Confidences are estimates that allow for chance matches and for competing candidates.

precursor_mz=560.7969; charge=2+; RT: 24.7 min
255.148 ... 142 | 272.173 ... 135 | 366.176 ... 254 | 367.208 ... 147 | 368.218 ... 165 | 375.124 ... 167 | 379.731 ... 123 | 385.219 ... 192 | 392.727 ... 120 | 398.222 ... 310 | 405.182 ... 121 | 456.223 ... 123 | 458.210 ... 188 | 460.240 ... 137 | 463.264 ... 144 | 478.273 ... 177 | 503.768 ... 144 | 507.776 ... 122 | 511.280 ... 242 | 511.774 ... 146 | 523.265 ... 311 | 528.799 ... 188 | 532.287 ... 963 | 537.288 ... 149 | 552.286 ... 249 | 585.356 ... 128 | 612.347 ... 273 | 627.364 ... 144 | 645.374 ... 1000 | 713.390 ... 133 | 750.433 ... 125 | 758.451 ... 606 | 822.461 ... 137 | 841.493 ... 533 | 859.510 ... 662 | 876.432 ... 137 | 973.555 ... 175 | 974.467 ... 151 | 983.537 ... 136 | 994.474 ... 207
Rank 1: M[Oxidation]NTIIFHTK [0.99]
Elemental formula: C50H81N13O14S
Precursor mass error: +4.1 ppm
Bond coverage: 7 of 8
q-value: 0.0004
Protein match: Nck-associated protein 1 (NCKAP1, Q9Y2A7)
Protein's organism: Homo sapiens
Observed mass: 1119.579 Da
Order taken from the database: H7-T8
Fragment annotation: 385.22: y(3) | 532.29: y(4) | 645.37: y(5) | 758.45: y(6) | 379.73: y(6)++ | 859.51: y(7) | 973.56: y(8) | 974.47: b(8) | 367.21: y(3)-H2O | 627.36: y(5)-H2O | 841.49: y(7)-H2O | 478.27: y(8)-H2O++ | 458.21: b(4)-H2O | 552.29: parent-NH3++

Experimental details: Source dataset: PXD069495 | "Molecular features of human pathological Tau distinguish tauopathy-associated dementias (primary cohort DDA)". This sample is of Homo sapiens origin. Experimental condition: material: cerebral cortex; clinical group: chronic traumatic encephalopathy; extract: sarkosyl-insoluble fraction. The digestion used trypsin. The peptides were measured on timsTOF Pro.